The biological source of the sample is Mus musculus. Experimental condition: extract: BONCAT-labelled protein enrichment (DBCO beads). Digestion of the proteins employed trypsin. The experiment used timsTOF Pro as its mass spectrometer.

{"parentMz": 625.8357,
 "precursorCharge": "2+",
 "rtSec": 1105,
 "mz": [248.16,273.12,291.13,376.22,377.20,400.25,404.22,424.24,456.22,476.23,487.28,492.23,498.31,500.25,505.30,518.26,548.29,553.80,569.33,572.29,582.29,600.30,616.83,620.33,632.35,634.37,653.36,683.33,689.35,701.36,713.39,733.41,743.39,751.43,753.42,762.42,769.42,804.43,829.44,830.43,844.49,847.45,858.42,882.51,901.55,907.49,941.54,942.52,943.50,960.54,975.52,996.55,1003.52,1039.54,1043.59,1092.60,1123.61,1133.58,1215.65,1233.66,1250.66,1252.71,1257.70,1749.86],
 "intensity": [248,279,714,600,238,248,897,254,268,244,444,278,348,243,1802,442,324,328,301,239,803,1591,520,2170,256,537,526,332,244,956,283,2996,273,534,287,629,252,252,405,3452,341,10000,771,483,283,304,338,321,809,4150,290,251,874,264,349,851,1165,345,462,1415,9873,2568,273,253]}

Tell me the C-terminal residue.
Lysine, i.e. K.

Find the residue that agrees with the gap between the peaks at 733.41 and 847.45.
The separation is 114.04, consistent with asparagine (N) at residue mass 114.04.

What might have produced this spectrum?
1. (+27.99)-VYINLDKETK	0.85
2. something else	0.15

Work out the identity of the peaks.
248.16 (y2), 273.12 (b2-H2O), 291.13 (b2), 376.22 (a3), 377.20 (y3), 404.22 (b3), 424.24 (y7^2), 487.28 (y4-H2O), 500.25 (b4-H2O), 505.30 (y4), 518.26 (b4), 616.83 (prec-H2O^2), 620.33 (y5), 733.41 (y6), 829.44 (y7-H2O), 830.43 (y7-NH3), 847.45 (y7), 942.52 (y8-H2O), 943.50 (y8-NH3), 960.54 (y8), 975.52 (a8), 1003.52 (b8), 1123.61 (y9), 1250.66 (prec)